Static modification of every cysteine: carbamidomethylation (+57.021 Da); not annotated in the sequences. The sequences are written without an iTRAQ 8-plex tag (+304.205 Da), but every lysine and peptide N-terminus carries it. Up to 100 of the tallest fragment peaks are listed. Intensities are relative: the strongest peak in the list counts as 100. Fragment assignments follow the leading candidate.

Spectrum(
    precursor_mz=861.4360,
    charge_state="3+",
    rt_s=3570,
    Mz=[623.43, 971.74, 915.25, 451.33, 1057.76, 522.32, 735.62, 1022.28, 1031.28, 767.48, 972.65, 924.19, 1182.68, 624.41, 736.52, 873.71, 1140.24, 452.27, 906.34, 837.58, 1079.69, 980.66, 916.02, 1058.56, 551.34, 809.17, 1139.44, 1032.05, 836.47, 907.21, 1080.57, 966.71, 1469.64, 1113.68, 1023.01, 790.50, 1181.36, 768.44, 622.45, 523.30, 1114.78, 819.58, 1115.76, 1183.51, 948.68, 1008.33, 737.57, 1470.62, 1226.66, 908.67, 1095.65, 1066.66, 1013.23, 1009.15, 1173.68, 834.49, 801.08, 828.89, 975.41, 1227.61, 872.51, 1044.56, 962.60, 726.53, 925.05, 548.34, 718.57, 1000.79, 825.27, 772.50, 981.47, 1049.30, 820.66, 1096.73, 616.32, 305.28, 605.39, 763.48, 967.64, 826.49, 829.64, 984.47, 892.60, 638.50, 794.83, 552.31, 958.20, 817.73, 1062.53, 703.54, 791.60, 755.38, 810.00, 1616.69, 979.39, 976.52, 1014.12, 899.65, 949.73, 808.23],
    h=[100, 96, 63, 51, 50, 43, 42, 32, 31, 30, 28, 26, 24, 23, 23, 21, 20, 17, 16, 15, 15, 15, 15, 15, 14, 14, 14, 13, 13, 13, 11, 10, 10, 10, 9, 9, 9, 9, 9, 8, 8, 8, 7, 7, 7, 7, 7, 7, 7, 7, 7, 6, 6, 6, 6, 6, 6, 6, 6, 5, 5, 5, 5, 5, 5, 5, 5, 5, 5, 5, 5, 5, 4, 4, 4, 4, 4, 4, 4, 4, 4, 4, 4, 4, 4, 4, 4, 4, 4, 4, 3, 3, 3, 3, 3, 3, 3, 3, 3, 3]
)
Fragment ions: 451.33 (y1 +K), 522.32 (y2 +A), 623.43 (y3 +T), 736.52 (y4 +L), 837.58 (y5 +T), 966.71 (y6 +E), 1113.68 (y7 +F), 908.67 (y13++), 551.34 (b2 +M[+15.9949]V), 638.50 (b3 +S), 767.48 (b4 +E), 1079.69 (b7 +SPQ), 1226.66 (b8 +M[+15.9949]), 1469.64 (b10 +NE), 735.62 (b10++), 1616.69 (b11 +F), 809.17 (b11++), 873.71 (b12++ +E), 924.19 (b13++ +T), 980.66 (b14++ +L), 1031.28 (b15++ +T), 718.57 (y4-H2O), 819.58 (y5-H2O), 948.68 (y6-H2O), 1095.65 (y7-H2O), 836.47 (b5-H2O), 1062.53 (b7-NH3), 915.25 (b13-H2O++), 971.74 (b14-H2O++), 1022.28 (b15-H2O++), 1057.76 (b16-H2O++ or y16-NH3++), 552.31 (b2 M+1), 624.41 (y3 M+1), 737.57 (y4 M+1), 768.44 (b4 M+1), 820.66 (y5-H2O M+1), 949.73 (y6-H2O M+1), 967.64 (y6 M+1), 1080.57 (b7 M+1), 1114.78 (y7 M+1), 1227.61 (b8 M+1), 1470.62 (b10 M+1)
First choice: M[+15.9949]VSESPQM[+15.9949]NEFETLTAK (very high)
PTMs: oxidation on M1 and oxidation on M8
Chemical formula: C96[13C]14H180N26[15N]2O38S2
Error: -0.1 ppm
Matched intensity: 67%
Backbone bonds with an ion: 12 of 16

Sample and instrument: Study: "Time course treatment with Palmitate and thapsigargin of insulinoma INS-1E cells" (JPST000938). The sample under study is from Rattus rattus. Sample conditions: material: INS-1E insulinoma cells; strain: INS-1E. Digestion: trypsin. The instrument in this experiment was LTQ Orbitrap Velos; ions were fragmented by CID. Fragments were measured at unit resolution, so match them within 0.5 m/z.